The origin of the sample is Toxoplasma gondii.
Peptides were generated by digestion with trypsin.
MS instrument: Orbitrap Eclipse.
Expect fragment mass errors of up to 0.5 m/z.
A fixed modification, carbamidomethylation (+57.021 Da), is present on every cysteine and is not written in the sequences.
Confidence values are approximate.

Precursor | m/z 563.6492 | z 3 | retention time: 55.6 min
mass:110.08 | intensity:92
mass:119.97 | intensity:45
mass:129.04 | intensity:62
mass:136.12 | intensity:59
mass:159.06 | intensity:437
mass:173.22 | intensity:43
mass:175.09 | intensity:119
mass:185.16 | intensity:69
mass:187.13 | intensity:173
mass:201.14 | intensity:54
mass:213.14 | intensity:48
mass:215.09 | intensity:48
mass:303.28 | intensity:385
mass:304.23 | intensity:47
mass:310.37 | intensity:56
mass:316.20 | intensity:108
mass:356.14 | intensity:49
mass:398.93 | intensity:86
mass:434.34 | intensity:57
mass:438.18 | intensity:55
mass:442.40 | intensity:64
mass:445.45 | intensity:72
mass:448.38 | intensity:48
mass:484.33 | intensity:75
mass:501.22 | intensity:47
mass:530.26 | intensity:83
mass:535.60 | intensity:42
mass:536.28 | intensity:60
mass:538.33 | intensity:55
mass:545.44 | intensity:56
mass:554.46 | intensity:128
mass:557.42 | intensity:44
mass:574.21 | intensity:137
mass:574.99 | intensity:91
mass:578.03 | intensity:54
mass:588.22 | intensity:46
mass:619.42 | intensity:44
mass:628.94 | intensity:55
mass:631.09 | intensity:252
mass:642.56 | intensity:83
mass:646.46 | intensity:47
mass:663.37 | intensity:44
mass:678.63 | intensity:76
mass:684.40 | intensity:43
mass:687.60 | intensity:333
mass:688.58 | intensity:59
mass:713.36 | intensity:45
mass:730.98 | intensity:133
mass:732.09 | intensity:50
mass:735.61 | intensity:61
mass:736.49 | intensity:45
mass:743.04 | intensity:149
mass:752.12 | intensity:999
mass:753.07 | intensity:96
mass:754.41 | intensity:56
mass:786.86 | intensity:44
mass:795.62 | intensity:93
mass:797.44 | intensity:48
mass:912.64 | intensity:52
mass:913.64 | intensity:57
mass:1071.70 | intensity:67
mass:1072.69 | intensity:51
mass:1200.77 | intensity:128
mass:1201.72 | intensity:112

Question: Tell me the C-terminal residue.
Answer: R, that is, arginine.

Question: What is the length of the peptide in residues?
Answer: The peptide is 14 residues long.

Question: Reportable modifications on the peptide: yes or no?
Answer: None.

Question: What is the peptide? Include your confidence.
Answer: SVELLFREPLSDKR - almost certain

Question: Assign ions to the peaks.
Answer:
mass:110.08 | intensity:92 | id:none
mass:119.97 | intensity:45 | id:F immonium
mass:129.04 | intensity:62 | id:none
mass:136.12 | intensity:59 | id:none
mass:159.06 | intensity:437 | id:a2
mass:173.22 | intensity:43 | id:none
mass:175.09 | intensity:119 | id:y1
mass:185.16 | intensity:69 | id:none
mass:187.13 | intensity:173 | id:b2
mass:201.14 | intensity:54 | id:none
mass:213.14 | intensity:48 | id:none
mass:215.09 | intensity:48 | id:none
mass:303.28 | intensity:385 | id:y2
mass:304.23 | intensity:47 | id:none
mass:310.37 | intensity:56 | id:none
mass:316.20 | intensity:108 | id:b3
mass:356.14 | intensity:49 | id:none
mass:398.93 | intensity:86 | id:none
mass:434.34 | intensity:57 | id:none
mass:438.18 | intensity:55 | id:none
mass:442.40 | intensity:64 | id:none
mass:445.45 | intensity:72 | id:none
mass:448.38 | intensity:48 | id:none
mass:484.33 | intensity:75 | id:none
mass:501.22 | intensity:47 | id:none
mass:530.26 | intensity:83 | id:none
mass:535.60 | intensity:42 | id:none
mass:536.28 | intensity:60 | id:b9²⁺
mass:538.33 | intensity:55 | id:none
mass:545.44 | intensity:56 | id:none
mass:554.46 | intensity:128 | id:none
mass:557.42 | intensity:44 | id:none
mass:574.21 | intensity:137 | id:y9²⁺
mass:574.99 | intensity:91 | id:none
mass:578.03 | intensity:54 | id:none
mass:588.22 | intensity:46 | id:none
mass:619.42 | intensity:44 | id:none
mass:628.94 | intensity:55 | id:none
mass:631.09 | intensity:252 | id:y10²⁺
mass:642.56 | intensity:83 | id:none
mass:646.46 | intensity:47 | id:none
mass:663.37 | intensity:44 | id:none
mass:678.63 | intensity:76 | id:none
mass:684.40 | intensity:43 | id:none
mass:687.60 | intensity:333 | id:y11²⁺
mass:688.58 | intensity:59 | id:none
mass:713.36 | intensity:45 | id:none
mass:730.98 | intensity:133 | id:none
mass:732.09 | intensity:50 | id:none
mass:735.61 | intensity:61 | id:none
mass:736.49 | intensity:45 | id:none
mass:743.04 | intensity:149 | id:y12-H2O²⁺
mass:752.12 | intensity:999 | id:y12²⁺
mass:753.07 | intensity:96 | id:none
mass:754.41 | intensity:56 | id:none
mass:786.86 | intensity:44 | id:none
mass:795.62 | intensity:93 | id:none
mass:797.44 | intensity:48 | id:none
mass:912.64 | intensity:52 | id:none
mass:913.64 | intensity:57 | id:none
mass:1071.70 | intensity:67 | id:b9
mass:1072.69 | intensity:51 | id:b9 isotope
mass:1200.77 | intensity:128 | id:none
mass:1201.72 | intensity:112 | id:none

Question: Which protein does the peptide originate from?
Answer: Myosin-B/C (O00936), residues 946 to 959.